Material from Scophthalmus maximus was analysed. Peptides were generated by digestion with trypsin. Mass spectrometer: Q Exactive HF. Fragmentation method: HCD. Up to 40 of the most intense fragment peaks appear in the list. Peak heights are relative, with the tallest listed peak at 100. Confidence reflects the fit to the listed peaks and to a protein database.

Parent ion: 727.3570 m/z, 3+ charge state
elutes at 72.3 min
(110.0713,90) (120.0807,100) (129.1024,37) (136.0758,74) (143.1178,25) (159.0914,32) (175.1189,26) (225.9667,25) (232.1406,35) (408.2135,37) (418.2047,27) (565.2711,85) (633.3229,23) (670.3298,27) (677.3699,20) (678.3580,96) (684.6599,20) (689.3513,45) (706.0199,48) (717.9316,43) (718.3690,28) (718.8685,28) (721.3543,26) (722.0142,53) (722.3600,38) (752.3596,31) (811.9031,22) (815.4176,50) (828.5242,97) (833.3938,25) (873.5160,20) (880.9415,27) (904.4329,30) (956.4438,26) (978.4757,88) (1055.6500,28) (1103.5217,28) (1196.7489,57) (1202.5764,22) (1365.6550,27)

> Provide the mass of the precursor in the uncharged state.
Take the m/z, subtract 1.00728, multiply what remains by 3, and you get 2179.049 Da.

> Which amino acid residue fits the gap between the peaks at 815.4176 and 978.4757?
Here the gap is 163.0581, a match for tyrosine (Y) with its residue mass of 163.0633.

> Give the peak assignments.
y1 +R = 175.12, y2 +G = 232.14, y4 +GE = 418.20, y5 +F = 565.27, y6 +L = 678.36, y7 +H = 815.42, y7++ = 408.21, y8 +Y = 978.48, y12++ = 718.37, y16+++ = 684.66, b7 = 956.44, b8 +F = 1103.52, b9 +V = 1202.58, b10 +Y = 1365.66, precursor-CH4SO+++ = 706.02, precursor-H2O+++ = 721.35, H immonium = 110.07, F immonium = 120.08, Y immonium = 136.08, W immonium = 159.09, y12++ isotope = 718.87

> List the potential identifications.
- KPWM[+15.9949]WPNFVYHLFGEGR | 99%